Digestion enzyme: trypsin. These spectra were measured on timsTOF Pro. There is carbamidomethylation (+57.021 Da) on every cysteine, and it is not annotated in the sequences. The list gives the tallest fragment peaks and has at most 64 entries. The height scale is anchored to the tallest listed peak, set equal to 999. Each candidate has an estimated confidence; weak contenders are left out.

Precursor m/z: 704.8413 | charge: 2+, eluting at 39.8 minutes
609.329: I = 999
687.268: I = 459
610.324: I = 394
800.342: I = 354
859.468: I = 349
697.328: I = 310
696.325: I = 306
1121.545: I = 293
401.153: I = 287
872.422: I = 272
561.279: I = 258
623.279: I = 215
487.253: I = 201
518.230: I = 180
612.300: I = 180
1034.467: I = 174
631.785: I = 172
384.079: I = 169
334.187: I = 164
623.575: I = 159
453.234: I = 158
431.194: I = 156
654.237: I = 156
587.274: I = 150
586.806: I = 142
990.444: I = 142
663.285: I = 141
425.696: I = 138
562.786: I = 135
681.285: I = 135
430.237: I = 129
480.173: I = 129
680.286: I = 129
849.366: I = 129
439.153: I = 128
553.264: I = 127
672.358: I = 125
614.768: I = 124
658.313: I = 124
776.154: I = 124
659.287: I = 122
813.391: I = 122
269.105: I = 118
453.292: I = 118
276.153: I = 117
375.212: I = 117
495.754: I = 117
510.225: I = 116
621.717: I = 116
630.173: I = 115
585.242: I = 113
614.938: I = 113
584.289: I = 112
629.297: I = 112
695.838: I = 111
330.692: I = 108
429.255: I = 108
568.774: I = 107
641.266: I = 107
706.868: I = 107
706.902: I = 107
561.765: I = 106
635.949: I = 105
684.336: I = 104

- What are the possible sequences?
  WTMMHIPHVEK [very high]

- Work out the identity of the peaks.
  276.153 is y2, 401.153 is b3-H2O, 430.237 is y7 2+, 487.253 is y8-NH3 2+, 495.754 is y8 2+, 561.279 is y9 2+, 609.329 is y5, 631.785 is b10 2+, 687.268 is b5, 695.838 is precursor-H2O 2+, 696.325 is precursor-NH3 2+, 800.342 is b6, 859.468 is y7, 1034.467 is b8, 1121.545 is y9

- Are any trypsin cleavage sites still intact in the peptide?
  Zero.